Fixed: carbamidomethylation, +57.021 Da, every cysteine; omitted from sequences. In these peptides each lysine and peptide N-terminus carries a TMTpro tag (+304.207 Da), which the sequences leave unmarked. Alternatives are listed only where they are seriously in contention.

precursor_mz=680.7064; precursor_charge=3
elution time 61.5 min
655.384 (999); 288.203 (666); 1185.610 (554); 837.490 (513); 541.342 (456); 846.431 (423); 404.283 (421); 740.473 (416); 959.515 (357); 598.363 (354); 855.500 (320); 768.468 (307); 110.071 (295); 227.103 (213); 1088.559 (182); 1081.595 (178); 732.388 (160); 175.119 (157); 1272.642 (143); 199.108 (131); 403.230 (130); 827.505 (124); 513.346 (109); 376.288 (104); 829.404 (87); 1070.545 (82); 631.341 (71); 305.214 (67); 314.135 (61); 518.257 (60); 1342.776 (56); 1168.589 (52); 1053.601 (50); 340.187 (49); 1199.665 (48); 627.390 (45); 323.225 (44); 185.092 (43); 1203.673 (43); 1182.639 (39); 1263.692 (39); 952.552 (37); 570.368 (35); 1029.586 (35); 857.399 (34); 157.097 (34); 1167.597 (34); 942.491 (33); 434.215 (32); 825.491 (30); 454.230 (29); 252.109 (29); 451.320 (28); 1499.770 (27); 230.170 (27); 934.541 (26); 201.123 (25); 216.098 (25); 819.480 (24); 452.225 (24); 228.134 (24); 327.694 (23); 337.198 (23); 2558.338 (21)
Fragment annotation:
175.119	y1 +R
288.203	y2 +I
403.230	y3 +D
518.257	y4 +D
631.341	y5 +L
732.388	y6 +T
846.431	y7 +N
959.515	y8 +I
1088.559	y9 +E
1185.610	y10 +P
1272.642	y11 +S
1499.770	y14 +GGL
404.283	b1 +V
541.342	b2 +H
598.363	b3 +G
655.384	b4 +G
768.468	b5 +L
855.500	b6 +S
952.552	b7 +P
1081.595	b8 +E
829.404	y7-NH3
942.491	y8-NH3
1070.545	y9-H2O
1167.597	y10-H2O
1168.589	y10-NH3
837.490	b6-H2O
934.541	b7-H2O
376.288	a1
513.346	a2
570.368	a3
627.390	a4
740.473	a5
827.505	a6
1053.601	a8
157.097	int(SP-CO)
185.092	int(SP)
199.108	int(PE-CO)
201.123	int(LS)
216.098	int(NT)
227.103	int(PE)
228.134	int(IN)
252.109	int(HGG)
314.135	int(SPE)
340.187	int(PEI)
454.230	int(PEIN)
110.071	imm(H)
305.214	cleaved tag
Sequences that fit: {"VHGGLSPEINTLDDIR": "99%"}
Mods: only the fixed ones | Elemental formula: C82[13C]7H147N23[15N]2O29 | Mass error: +0.1 ppm | Explained intensity: 94% | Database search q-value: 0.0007 | Species: Rattus norvegicus | Neutral mass: 2039.097 Da | Specificity: one end was not made by the enzyme | Order not shown by the fragments: none

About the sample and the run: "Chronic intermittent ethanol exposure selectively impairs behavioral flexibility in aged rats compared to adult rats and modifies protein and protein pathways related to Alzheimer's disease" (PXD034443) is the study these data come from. Sample from Rattus norvegicus. Experimental condition: material: hippocampus; time: aged (70 weeks old at start); tmt mix: ethanol gavage and water gavage rats; fraction: 19. Peptides were produced with trypsin as the protease. Acquisition was done on Q Exactive HF.